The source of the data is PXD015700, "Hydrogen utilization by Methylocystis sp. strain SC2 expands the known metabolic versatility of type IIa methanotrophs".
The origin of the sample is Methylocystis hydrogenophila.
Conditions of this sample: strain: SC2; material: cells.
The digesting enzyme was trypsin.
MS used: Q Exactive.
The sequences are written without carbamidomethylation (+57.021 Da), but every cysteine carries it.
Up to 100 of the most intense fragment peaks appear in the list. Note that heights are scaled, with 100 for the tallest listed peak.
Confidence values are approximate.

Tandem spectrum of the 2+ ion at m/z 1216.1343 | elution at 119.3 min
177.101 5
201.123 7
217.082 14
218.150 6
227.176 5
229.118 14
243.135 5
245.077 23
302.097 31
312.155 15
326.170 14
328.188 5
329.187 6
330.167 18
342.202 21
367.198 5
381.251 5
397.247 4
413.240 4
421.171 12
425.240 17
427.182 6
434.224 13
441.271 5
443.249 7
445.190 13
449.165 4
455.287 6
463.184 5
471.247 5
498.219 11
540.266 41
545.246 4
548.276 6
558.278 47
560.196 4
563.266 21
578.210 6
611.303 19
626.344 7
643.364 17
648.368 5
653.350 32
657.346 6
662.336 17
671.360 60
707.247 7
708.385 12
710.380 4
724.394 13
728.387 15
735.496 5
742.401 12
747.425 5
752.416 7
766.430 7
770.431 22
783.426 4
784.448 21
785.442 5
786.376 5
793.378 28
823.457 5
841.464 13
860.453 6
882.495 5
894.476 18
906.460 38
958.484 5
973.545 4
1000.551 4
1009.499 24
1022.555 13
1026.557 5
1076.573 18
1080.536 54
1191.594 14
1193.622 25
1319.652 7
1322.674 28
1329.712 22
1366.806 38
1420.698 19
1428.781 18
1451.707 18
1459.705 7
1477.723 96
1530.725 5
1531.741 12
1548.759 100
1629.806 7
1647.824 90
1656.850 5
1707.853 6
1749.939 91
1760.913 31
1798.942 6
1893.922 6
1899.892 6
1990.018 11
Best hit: LSELDLIVAGTQDAVLMVESEAK (confidence 0.99)
PTMs: none
Matched intensity: 55%
Order not fixed by the main ion series: L1-S2, A14-V15, S20-E21, A22-K23
Assigned peaks:
y15	1548.759
y14	1477.723
y16	1647.824
b6	671.360
b5	558.278
b5-H2O	540.266
y8	906.460
b6-H2O	653.350
y17	1760.913
y7	793.378
b7	784.448
LDL internal	342.202
y5	563.266
y13	1420.698
y10	1076.573
b3	330.167
b4-H2O	425.240
y6	662.336
a6	643.364
b3-H2O	312.155
y11	1191.594
LD internal	229.118
SE internal	217.082
SELD internal	445.190
y4	434.224
y15-NH3	1531.741
y12	1319.652
y16-H2O	1629.806
y14-H2O	1459.705
b2	201.123
b7-H2O	766.430
b4	443.249
y2	218.150
LDLI internal	455.287
y3-H2O	329.187
EL internal	243.135
DLIV internal	441.271
ELDL internal	471.247
LI internal	227.176